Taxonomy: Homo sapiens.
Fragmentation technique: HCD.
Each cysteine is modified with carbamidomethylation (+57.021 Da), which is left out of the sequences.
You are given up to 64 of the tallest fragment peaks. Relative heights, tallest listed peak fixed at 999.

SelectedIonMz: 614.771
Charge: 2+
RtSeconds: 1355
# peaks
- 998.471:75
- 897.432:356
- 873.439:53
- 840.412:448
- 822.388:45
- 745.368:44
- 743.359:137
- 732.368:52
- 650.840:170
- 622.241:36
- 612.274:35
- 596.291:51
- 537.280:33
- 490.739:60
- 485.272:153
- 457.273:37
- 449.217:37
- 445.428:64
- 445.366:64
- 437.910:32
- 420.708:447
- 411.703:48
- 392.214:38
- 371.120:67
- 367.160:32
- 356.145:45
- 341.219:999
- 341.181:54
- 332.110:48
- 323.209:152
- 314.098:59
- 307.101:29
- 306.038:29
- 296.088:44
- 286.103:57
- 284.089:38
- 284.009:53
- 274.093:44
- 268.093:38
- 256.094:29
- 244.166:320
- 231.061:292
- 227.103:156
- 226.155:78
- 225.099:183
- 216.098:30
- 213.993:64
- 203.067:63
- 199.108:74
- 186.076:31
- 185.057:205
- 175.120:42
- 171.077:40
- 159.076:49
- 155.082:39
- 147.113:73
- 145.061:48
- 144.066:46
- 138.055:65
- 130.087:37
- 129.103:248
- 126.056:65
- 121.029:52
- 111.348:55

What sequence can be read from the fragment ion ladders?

A neutral mass of 1227.527 Da follows from the precursor at m/z 614.771 with charge 2+.

y ions: C-terminus first, starting mass water plus a proton (19.018):
y1 147.113: +128.095 = K
y2 244.166: +97.053 = P
y3 341.219: +97.053 = P
y5 485.272: +144.053 = possibly G + S (order not shown)
y7 743.359: +258.087 = possibly E + E
y8 840.412: +97.053 = P
y9 897.432: +57.020 = G
y10 998.471: +101.039 = T
From the last y ion to the whole peptide (MH+): 230.06 = possibly D + D

b series read N-terminus first; origin at a proton (1.007):
b2 231.061: +230.054 = possibly D + D
b3 332.110: +101.049 = T

Sequence with mass gaps: (230.054 Da)TGP(258.087 Da)(144.053 Da)PPK.

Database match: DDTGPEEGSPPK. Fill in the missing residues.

The gap of 230.054 is DD, calculated 230.054.
The gap of 258.087 is EE, calculated 258.085.
The gap of 144.053 is GS, calculated 144.053.
The whole peptide comes to 1227.526 Da, against 1227.527 measured.

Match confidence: very strong, 99%
Annotated peaks:
- y1-H2O, 129.103
- y1-NH3, 130.087
- GS internal, 145.061
- y1, 147.113
- GP internal, 155.082
- TG internal, 159.076
- PE-CO internal, 199.108
- a2, 203.067
- y2-H2O, 226.155
- PE internal, 227.103
- b2, 231.061
- y2, 244.166
- b3-H2O, 314.098
- y3-H2O, 323.209
- b3, 332.110
- y3, 341.219
- PEE internal, 356.145
- b4-H2O, 371.120
- y8-H2O^2, 411.703
- y8^2, 420.708
- y9^2, 449.217
- y5, 485.272
- y10-H2O^2, 490.739
- y7, 743.359
- y8, 840.412
- y9, 897.432
- y10, 998.471